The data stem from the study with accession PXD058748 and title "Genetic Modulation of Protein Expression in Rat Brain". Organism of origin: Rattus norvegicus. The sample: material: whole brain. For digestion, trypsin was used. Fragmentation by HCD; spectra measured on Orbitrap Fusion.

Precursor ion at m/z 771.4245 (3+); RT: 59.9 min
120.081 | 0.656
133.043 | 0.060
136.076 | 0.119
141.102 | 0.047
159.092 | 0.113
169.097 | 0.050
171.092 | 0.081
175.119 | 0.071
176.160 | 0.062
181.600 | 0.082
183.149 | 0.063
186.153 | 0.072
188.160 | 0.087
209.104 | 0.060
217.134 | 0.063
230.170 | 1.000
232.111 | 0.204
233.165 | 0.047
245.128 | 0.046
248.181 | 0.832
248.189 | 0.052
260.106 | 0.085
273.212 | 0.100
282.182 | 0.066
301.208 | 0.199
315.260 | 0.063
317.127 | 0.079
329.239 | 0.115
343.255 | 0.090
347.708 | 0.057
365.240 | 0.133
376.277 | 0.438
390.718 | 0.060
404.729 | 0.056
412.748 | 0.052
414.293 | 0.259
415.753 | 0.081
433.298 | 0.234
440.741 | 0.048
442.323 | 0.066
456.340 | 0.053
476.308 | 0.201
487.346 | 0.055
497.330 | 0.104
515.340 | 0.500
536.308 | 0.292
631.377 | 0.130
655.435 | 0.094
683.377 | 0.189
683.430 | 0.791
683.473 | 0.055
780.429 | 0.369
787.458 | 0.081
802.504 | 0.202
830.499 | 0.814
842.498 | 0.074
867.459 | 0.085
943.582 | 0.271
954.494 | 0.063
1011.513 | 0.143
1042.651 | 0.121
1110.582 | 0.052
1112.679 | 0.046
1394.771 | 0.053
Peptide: (+229.16)-ALTPAFLVC(+57.02)VGSSPFC(+57.02)K(+229.16)
Assignment confidence: 99%
Mods: a TMT 6/10/11-plex tag on the N-terminus, carbamidomethylation on C9, carbamidomethylation on C16 and a TMT 6/10/11-plex tag on K17
Precursor error: +1.8 ppm
Intensity explained: 68%
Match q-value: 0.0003
Source protein: Tetratricopeptide repeat domain 4 (Ttc4, A0ABK0LB98)
Residues: 358-374
Organism: Rattus norvegicus
Order taken from the database: P4-A5
Assignments:
230.170 → intact tag
830.499 → b6
683.430 → b5
120.081 → immonium F
515.340 → b3
376.277 → y1
780.429 → y4
536.308 → y2
943.582 → b7
414.293 → b2
232.111 → VC(+57.02)-28 internal
802.504 → a6
301.208 → b1
683.377 → y3
1011.513 → y7
1042.651 → b8
497.330 → b3-18
273.212 → a1
655.435 → a5
260.106 → VC(+57.02) internal
867.459 → y5
317.127 → C(+57.02)VG internal
954.494 → y6
217.134 → PF-28 internal
390.718 → y4^2+
133.043 → immonium C(cam)
487.346 → a3
1110.582 → y8
169.097 → PA internal
141.102 → PA-28 internal
245.128 → PF internal